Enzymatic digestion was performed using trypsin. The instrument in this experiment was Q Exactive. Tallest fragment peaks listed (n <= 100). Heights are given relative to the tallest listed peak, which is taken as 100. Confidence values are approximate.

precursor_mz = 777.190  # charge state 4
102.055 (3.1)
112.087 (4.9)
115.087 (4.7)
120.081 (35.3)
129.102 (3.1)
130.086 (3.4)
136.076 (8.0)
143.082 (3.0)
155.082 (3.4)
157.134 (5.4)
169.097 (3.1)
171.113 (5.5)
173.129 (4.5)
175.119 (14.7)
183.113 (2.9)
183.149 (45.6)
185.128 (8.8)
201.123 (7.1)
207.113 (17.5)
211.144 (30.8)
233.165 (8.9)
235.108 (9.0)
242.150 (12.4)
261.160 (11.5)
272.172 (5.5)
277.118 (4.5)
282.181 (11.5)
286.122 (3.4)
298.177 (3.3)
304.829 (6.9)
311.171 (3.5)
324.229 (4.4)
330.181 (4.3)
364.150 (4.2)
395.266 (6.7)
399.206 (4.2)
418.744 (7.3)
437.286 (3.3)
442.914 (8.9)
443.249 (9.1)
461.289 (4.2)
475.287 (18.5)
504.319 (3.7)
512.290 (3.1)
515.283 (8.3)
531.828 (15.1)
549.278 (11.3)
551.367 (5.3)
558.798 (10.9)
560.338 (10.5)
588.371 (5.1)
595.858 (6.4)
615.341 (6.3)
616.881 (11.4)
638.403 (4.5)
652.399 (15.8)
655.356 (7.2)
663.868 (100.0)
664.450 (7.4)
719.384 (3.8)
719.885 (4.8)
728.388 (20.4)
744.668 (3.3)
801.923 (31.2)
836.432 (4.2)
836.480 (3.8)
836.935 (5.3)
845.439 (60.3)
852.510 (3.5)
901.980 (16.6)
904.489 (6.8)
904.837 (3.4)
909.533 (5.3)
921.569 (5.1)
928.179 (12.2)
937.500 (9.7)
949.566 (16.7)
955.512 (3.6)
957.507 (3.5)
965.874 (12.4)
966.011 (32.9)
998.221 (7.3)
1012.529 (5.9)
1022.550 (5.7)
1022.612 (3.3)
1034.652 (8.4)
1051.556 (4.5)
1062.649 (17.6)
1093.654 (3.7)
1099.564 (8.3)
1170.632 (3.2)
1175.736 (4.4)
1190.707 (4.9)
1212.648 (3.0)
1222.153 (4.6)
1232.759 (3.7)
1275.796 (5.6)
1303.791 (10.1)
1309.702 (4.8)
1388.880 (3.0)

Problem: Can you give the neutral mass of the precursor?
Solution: 3104.731 Da, which is the difference m/z − 1.00728 multiplied by 4.

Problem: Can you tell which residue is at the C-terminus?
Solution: R, arginine.

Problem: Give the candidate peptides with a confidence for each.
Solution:
- LPLALRPGMLIGALSFEPLSGPAVRPYNR (confidence 0.99)

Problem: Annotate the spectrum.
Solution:
ion	m/z
immonium E	102.055
immonium R-NH3	112.087
immonium F	120.081
immonium Y	136.076
int. PG	155.082
int. LA-CO	157.134
int. PA	169.097
int. IG	171.113
int. LS-CO	173.129
y_1	175.119
int. LS-H2O	183.113
a_2	183.149
int. LA	185.128
int. LS	201.123
int. SF-CO	207.113
b_2	211.144
int. SF	235.108
int. IGA	242.150
int. FE	277.118
int. PLA	282.181
int. PGM	286.122
int. PLS	298.177
b_3	324.229
int. SFE	364.150
b_4	395.266
int. PGML	399.206
y_12+++	442.914
y_12+++ M+1	443.249
b_9++	475.287
int. PGMLI	512.290
y_9++	515.283
b_10++	531.828
y_4	549.278
int. PLALR	551.367
y_10++	558.798
b_11++	588.371
y_11++	615.341
b_12++	616.881
b_13++	652.399
y_12-NH3++	655.356
y_12++	663.868
b_6	664.450
y_13-H2O++	719.384
y_13-H2O++ M+1	719.885
y_13++	728.388
y_14++	801.923
y_15-H2O++	836.432
y_15-H2O++ M+1	836.935
y_15++	845.439
y_16++	901.980
a_9	921.569
y_26+++	928.179
y_17++	937.500
b_9	949.566
y_8-NH3	955.512
y_27+++	965.874
y_18++	966.011
y_28+++	998.221
y_9-NH3	1012.529
y_19++	1022.550
a_10	1034.652
b_10	1062.649
y_10-NH3	1099.564
b_11	1175.736
y_11-NH3	1212.648
b_12	1232.759
a_13	1275.796
b_13	1303.791
y_12-NH3	1309.702

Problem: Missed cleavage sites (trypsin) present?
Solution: No.

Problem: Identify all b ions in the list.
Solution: b2, b3, b4, b6, b9, b10, b11, b12 and b13.

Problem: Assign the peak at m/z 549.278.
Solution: That peak, m/z 549.278, is y_4: the last 4 residues (PYNR), charge 1+.